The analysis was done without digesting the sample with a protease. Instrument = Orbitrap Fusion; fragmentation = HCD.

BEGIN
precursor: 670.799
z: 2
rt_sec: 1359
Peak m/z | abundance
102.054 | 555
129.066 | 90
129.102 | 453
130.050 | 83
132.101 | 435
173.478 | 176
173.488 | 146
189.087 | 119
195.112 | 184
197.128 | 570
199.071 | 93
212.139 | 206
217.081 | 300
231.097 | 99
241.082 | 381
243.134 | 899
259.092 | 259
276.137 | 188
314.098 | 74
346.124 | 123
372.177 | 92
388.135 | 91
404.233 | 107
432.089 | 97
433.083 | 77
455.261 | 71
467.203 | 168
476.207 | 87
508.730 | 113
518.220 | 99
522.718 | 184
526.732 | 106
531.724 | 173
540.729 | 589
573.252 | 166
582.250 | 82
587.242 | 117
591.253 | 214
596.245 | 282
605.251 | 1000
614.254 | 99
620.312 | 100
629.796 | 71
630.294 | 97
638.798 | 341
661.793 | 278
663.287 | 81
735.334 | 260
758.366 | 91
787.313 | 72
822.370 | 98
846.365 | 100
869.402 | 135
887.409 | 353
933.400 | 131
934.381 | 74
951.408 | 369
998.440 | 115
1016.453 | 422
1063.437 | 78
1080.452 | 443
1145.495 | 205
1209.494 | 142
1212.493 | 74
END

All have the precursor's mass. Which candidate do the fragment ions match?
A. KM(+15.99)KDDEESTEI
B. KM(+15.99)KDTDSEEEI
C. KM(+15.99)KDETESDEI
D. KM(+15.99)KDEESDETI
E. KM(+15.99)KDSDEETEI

Option B.

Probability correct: 99%
What each peak is: {"b10++": 605.251, "y2-H2O": 243.134, "b9++": 540.729, "E immonium": 102.054, "b9": 1080.452, "y1": 132.101, "b9-CH4SO": 1016.453, "int EE-H2O": 241.082, "b8": 951.408, "b8-CH4SO": 887.409, "p-CH4SO++": 638.798, "int DT": 217.081, "b10-H2O++": 596.245, "p-H2O++": 661.793, "b6": 735.334, "int EE": 259.092, "b2-CH4SO": 212.139, "b10-CH4SO": 1145.495, "b2": 276.137, "b9-H2O++": 531.724, "b8-H2O++": 467.203, "b10": 1209.494, "b8-H2O": 933.400, "int SEE": 346.124, "int DT-CO": 189.087, "b3": 404.233, "b5": 620.312, "int EE-CO": 231.097, "b7": 822.370, "int DT-H2O": 199.071, "y3-H2O": 372.177, "int EEE": 388.135, "b7-CH4SO": 758.366, "b8++": 476.207, "b8-NH3": 934.381, "y10": 1212.493, "b4-CH4SO": 455.261}